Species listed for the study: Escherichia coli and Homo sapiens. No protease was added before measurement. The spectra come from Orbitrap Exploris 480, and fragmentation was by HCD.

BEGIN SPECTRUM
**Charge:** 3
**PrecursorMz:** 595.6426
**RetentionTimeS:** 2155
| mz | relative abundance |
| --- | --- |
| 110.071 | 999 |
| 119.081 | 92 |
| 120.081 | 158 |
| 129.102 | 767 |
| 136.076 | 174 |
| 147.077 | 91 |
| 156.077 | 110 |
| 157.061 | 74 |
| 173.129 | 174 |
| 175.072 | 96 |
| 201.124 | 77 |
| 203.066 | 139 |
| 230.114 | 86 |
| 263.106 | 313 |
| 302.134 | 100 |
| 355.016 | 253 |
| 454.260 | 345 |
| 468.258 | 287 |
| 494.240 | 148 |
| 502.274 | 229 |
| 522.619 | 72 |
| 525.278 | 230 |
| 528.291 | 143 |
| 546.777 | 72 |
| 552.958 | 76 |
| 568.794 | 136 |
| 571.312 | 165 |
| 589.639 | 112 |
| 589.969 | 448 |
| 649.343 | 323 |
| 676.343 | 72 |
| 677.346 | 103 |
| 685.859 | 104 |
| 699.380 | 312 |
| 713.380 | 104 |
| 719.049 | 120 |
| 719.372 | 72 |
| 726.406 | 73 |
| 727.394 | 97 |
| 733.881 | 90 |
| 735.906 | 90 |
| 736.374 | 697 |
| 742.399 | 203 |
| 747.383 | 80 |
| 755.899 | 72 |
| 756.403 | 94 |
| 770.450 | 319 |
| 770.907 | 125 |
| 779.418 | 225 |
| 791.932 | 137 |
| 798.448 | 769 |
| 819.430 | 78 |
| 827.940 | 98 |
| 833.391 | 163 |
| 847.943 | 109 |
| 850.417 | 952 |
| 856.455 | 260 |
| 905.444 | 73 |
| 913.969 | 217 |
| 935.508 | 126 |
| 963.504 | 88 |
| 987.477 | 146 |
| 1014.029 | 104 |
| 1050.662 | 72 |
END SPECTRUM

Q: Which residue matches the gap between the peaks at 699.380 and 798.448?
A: Spacing 99.068 -> valine (V), residue mass 99.068.

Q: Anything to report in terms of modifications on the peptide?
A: No reportable modification.

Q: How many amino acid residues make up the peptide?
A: 15 residues in total.

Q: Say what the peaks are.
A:
mz,ion
147.077,y1
502.274,y4
649.343,y5
736.374,y6
850.417,y7
987.477,y8
494.240,y8^2
685.859,y11^2
742.399,y12^2
791.932,y13^2
528.291,y13^3
203.066,b2
302.134,b3
699.380,b6
798.448,b7
935.508,b8
468.258,b8^2
525.278,b9^2
568.794,b10^2
755.899,b13^2
833.391,y7-NH3
677.346,y11-NH3^2
733.881,y12-NH3^2
747.383,b13-NH3^2
175.072,a2
770.450,a7
589.639,parent-H2O^3
589.969,parent-NH3^3
110.071,immonium H
120.081,immonium F
756.403,b13^2 isotope

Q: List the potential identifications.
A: SDVIRQVHNSFARQQ - 0.99